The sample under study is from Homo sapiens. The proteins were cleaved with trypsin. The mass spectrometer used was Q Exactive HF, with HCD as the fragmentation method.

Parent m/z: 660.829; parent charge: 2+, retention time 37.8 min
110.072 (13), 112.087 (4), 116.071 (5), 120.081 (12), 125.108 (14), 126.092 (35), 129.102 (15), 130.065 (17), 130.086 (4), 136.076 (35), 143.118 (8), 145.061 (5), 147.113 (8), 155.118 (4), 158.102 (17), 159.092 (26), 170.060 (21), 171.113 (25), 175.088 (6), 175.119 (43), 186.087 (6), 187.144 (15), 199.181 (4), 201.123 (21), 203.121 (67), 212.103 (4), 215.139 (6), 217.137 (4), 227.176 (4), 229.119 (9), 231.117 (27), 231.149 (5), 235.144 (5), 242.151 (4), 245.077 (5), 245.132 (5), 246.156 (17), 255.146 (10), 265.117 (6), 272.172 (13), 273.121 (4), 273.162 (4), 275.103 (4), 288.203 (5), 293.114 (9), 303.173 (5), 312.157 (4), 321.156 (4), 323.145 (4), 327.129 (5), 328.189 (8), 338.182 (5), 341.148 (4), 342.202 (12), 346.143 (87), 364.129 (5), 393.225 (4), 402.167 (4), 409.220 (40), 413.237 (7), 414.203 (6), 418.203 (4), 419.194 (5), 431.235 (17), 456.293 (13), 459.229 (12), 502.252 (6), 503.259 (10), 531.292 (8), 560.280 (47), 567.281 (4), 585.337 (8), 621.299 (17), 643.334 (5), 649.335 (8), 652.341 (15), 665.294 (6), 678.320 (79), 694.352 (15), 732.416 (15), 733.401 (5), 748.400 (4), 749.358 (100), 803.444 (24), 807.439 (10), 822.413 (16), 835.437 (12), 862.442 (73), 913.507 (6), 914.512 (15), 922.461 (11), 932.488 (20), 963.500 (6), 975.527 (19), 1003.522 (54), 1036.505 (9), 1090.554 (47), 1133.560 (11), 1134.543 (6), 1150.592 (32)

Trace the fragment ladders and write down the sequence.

The precursor has m/z 660.829 and charge 2+, which gives a neutral mass of 1319.643 Da.

Reading the y ions from the C-terminus, with water plus a proton (19.018) as the start:
y1 175.119: +156.101 = R
y2 338.182: +163.063 = Y
y3 409.220: +71.038 = A
y5 621.299: +212.079 = a gap (could be D + P, in either order)
y6 678.320: +57.021 = G
y7 749.358: +71.038 = A
y8 862.442: +113.084 = L/I
y9 975.527: +113.085 = L/I
y10 1090.554: +115.027 = D
Final y -> MH+: 230.10 = a gap (could be E + T, or M + V, in either order)

b series read N-terminus first; origin at a proton (1.007):
b2 231.117: +230.110 = a gap (could be E + T, or M + V, in either order)
b3 346.143: +115.026 = D
b4 459.229: +113.086 = L/I

The steps fix <gap 230.110>DLLAG<gap 212.079>AYR, where a mass stands for residues that they leave open. Read L as L or I.

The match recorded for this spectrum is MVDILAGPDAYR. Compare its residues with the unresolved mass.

- MV: calculated 230.109, observed 230.110
- PD: calculated 212.080, observed 212.079
Peptide mass: 1319.654 Da (calculated).

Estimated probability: 0.90
Annotation: 175.119 y1; 338.182 y2; 409.220 y3; 621.299 y5; 678.320 y6; 749.358 y7; 862.442 y8; 975.527 y9; 1090.554 y10; 231.117 b2; 346.143 b3; 459.229 b4; 321.156 y2-NH3; 203.121 a2; 431.235 a4; 199.181 IL-CO internal; 201.123 DI-CO internal; 227.176 IL internal; 229.119 DI internal; 242.151 LAG internal; 328.189 VDI internal; 341.148 AGPD internal; 342.202 DIL internal; 413.237 DILA internal; 112.087 immonium R-NH3; 136.076 immonium Y